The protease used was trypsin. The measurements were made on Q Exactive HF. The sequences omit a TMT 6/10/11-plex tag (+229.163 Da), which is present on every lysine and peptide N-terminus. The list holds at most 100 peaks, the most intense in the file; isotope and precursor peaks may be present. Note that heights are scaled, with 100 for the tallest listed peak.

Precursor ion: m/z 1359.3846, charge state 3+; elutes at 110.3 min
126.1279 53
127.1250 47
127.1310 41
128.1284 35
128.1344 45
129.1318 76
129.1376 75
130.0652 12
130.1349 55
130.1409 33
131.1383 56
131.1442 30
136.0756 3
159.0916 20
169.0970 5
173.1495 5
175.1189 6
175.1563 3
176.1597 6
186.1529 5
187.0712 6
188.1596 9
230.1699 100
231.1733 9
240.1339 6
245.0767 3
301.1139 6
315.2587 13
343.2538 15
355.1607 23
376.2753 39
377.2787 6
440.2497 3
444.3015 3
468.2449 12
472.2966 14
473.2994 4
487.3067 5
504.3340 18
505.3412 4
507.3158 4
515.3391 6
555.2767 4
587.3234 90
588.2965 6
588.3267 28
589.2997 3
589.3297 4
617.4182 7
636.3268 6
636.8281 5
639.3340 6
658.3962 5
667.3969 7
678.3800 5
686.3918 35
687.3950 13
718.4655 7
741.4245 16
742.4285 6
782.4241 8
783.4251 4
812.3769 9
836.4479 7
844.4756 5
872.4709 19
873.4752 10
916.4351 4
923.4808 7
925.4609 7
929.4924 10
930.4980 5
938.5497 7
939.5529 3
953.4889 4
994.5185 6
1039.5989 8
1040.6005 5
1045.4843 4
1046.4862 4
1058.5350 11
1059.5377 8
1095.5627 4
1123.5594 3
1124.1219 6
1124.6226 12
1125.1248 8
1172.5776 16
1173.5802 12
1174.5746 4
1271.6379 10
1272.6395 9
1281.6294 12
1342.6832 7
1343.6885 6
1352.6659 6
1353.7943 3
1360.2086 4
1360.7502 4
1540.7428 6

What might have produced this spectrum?
IEDVWGENVALSWTPPKDDGNAAITGYTIQK
ID confidence: 99%
Runners-up: none close

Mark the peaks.
  126.13 reporter ion
  127.13 reporter ion
  127.13 reporter ion
  128.13 reporter ion
  128.13 reporter ion
  129.13 reporter ion
  129.14 reporter ion
  130.13 reporter ion
  130.14 reporter ion
  131.14 reporter ion
  131.14 reporter ion
  136.08 Imm-Y
  159.09 Imm-W
  187.07 int. GE
  230.17 whole tag
  231.17 whole tag iso1
  245.08 int. ED
  301.11 int. GEN
  315.26 a1
  343.25 b1
  376.28 y1
  377.28 y1 iso1
  444.30 a2
  472.30 b2
  473.30 b2 iso1
  487.31 y2-NH3
  504.33 y2
  505.34 y2 iso1
  587.32 b3
  588.33 b3 iso1
  589.33 b3 iso2
  617.42 y3
  658.40 a4
  667.40 int. PPKD
  686.39 b4
  687.40 b4 iso1
  718.47 y4
  782.42 int. PPKDD
  783.43 int. PPKDD iso1
  844.48 a5
  872.47 b5
  873.48 b5 iso1
  929.49 b6
  930.50 b6 iso1
  938.55 y6
  939.55 y6 iso1
  1039.60 y7
  1040.60 y7 iso1
  1058.54 b7
  1059.54 b7 iso1
  1124.12 y17++
  1124.62 y17++ iso1
  1125.12 y17++ iso2
  1172.58 b8
  1173.58 b8 iso1
  1174.57 b8 iso2
  1271.64 b9
  1272.64 b9 iso1
  1342.68 b10
  1343.69 b10 iso1